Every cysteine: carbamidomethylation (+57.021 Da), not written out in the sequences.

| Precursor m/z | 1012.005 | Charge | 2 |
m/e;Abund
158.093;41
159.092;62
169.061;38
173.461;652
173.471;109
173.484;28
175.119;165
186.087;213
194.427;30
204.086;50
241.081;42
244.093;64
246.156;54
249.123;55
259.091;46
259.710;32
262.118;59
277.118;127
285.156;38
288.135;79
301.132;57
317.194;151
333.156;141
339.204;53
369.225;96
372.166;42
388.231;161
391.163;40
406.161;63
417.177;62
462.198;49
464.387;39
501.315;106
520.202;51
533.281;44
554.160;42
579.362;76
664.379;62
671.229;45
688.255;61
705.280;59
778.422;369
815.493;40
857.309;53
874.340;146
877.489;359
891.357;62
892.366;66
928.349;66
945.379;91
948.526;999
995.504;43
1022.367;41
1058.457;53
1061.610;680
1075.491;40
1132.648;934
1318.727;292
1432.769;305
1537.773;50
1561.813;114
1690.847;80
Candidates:
1) ANFEENWAIAVNYLAAAR	0.99
Mods: none | Formula: C92H135N25O27 | Calculated monoisotopic mass: 2021.9959 Da | Intensity explained: 79% | Cleavages seen: 16 of 17 | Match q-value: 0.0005
Annotation:
a2: 158.093
W immonium: 159.092
b2-NH3: 169.061
y1: 175.119
b2: 186.087
int(EE-H2O): 241.081
int(EN): 244.093
y2: 246.156
int(FE-CO): 249.123
int(EE): 259.091
int(NF): 262.118
int(FE): 277.118
int(AVN): 285.156
int(NW): 301.132
y3: 317.194
b3: 333.156
int(NWA): 372.166
y4: 388.231
int(NFE): 391.163
int(FEE): 406.161
b4: 462.198
y5: 501.315
int(NFEE): 520.202
y6: 664.379
b6-NH3: 688.255
b6: 705.280
y7: 778.422
b7-NH3: 874.340
y8: 877.489
b7: 891.357
b7 M+1: 892.366
b8-NH3: 945.379
y9: 948.526
b9-NH3: 1058.457
y10: 1061.610
b9: 1075.491
y11: 1132.648
y12: 1318.727
y13: 1432.769
y14: 1561.813
y15: 1690.847

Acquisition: Benchmarking of proteomic stable isotope probing: peptides from E. coli grown with defined 13C enrichment (2%, 5%, 50%) were spiked into mouse fecal microbiome peptides at 10:1 or 100:1 ratios, in triplicate. The aim was to assess detection and atom% quantification of labeled peptides in a complex community background. Experimental condition: organism: mouse gut microbiome with Escherichia coli spike-in; material: feces peptides spiked with E. coli peptides; treatment: 13C-labeled E. coli peptide spike-in; dose: 2 atom% 13C. Cleaved with trypsin. The fragmentation method was HCD, and the measurements were made on Orbitrap Fusion.